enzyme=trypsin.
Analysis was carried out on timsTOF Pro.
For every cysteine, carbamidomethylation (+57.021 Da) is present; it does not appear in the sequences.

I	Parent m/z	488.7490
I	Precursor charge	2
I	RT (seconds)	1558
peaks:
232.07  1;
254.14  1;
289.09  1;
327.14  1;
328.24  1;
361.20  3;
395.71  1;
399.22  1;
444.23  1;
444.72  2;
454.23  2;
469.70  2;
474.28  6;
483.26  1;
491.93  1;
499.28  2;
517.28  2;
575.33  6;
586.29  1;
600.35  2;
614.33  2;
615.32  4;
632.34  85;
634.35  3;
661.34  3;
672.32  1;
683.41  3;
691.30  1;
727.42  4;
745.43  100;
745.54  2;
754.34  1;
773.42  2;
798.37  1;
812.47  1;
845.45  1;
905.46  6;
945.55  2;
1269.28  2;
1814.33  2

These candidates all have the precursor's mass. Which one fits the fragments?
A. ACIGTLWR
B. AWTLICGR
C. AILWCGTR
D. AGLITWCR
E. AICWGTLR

Which one? A, ACIGTLWR. Matches among the b and y ions: 6 for A, 1 for B, 1 for C, 1 for D and 2 for E.

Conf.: almost certain, 99%
Peak labels:
y6+ 745.43
y5+ 632.34
y7+ 905.46
y3+ 474.28
y4+ 575.33
y5-NH3+ 615.32
y6-H2O+ 727.42
y2+ 361.20
y7-NH3++ 444.72
y5-H2O+ 614.33
b3-H2O+ 327.14
y7-H2O++ 444.23
b2+ 232.07